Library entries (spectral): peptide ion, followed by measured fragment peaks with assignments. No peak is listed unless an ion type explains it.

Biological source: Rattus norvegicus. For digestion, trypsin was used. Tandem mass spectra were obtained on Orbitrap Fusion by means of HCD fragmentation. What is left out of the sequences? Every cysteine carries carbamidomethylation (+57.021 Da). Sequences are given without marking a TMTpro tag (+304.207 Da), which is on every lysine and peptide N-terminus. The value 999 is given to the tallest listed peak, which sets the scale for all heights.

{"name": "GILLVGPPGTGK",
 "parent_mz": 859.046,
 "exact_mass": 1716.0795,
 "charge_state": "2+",
 "peak_list": [[305.215, 159, "cleaved tag"], [362.236, 376, "b1"], [430.762, 76, "y6++"], [447.325, 225, "a2"], [451.320, 176, "y1"], [475.320, 673, "b2"], [508.341, 223, "y2"], [560.409, 111, "a3"], [588.404, 999, "b3"], [609.389, 99, "y3"], [666.411, 98, "y4"], [673.493, 160, "a4"], [701.488, 805, "b4"], [763.463, 344, "y5"], [772.561, 50, "a5"], [800.556, 409, "b5"], [842.504, 39, "y6-H2O"], [899.527, 66, "y7-H2O"], [917.537, 707, "y7"], [1016.606, 180, "y8"], [1129.690, 55, "y9"]]}
Match probability: 0.99

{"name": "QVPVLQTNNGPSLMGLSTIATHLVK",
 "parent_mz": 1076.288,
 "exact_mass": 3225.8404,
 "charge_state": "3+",
 "peak_list": [[169.134, 46, "internal-VP-CO"], [197.128, 48, "internal-VP"], [242.150, 50, "internal-LQ"], [251.150, 45, "internal-HL"], [305.215, 123, "cleaved tag"], [400.769, 83, "y4++"], [405.278, 82, "a1"], [433.273, 708, "b1"], [438.271, 53, "internal-PVLQ"], [451.320, 582, "y1"], [486.812, 43, "y6++"], [504.346, 177, "a2"], [532.341, 999, "b2"], [550.388, 451, "y2"], [663.472, 353, "y3"], [700.467, 87, "a4"], [728.462, 520, "b4"], [800.531, 260, "y4"], [813.553, 45, "a5"], [841.546, 347, "b5"], [901.579, 184, "y5"], [969.604, 247, "b6"], [972.615, 260, "y6"], [1070.650, 54, "b7"], [1085.699, 80, "y7"], [1273.778, 102, "y9"], [1298.740, 61, "b9"], [1355.761, 82, "b10"], [1443.882, 104, "y11"], [1574.925, 59, "y12"]]}
Match probability: 0.99

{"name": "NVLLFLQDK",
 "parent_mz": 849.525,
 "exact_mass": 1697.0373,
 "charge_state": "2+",
 "peak_list": [[305.214, 354, "cleaved tag"], [391.262, 81, "a1"], [419.257, 857, "b1"], [451.320, 823, "y1"], [490.331, 351, "a2"], [518.326, 810, "b2"], [566.347, 302, "y2"], [603.415, 159, "a3"], [631.410, 999, "b3"], [677.379, 85, "y3-NH3"], [694.406, 327, "y3"], [716.499, 93, "a4"], [744.494, 848, "b4"], [807.490, 294, "y4"], [863.568, 81, "a5"], [891.562, 492, "b5"], [954.558, 332, "y5"], [1004.646, 181, "b6"], [1067.641, 178, "y6"], [1132.704, 77, "b7"], [1180.726, 120, "y7"], [1247.731, 135, "b8"]]}
Match probability: 0.99

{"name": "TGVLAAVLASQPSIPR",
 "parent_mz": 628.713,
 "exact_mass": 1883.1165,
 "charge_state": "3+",
 "peak_list": [[175.119, 484, "y1"], [255.145, 247, "y2-NH3"], [272.172, 401, "y2"], [305.215, 793, "cleaved tag"], [562.352, 999, "b3"], [569.341, 780, "y5"], [675.436, 701, "b4"], [746.473, 473, "b5"], [784.431, 333, "y7"], [817.511, 904, "b6"], [855.468, 491, "y8"], [968.552, 240, "y9"]]}
Match probability: 0.99

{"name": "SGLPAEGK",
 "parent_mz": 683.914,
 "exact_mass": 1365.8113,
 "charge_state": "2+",
 "peak_list": [[298.140, 48, "internal-PAE"], [305.214, 291, "cleaved tag"], [364.252, 62, "a1"], [392.246, 272, "b1"], [449.268, 581, "b2"], [451.320, 225, "y1"], [508.341, 460, "y2"], [534.357, 648, "a3"], [562.352, 992, "b3"], [637.384, 204, "y3"], [708.421, 84, "y4"], [730.442, 148, "b5"], [805.474, 999, "y5"], [859.484, 180, "b6"], [975.580, 83, "y7"]]}
Match probability: 0.99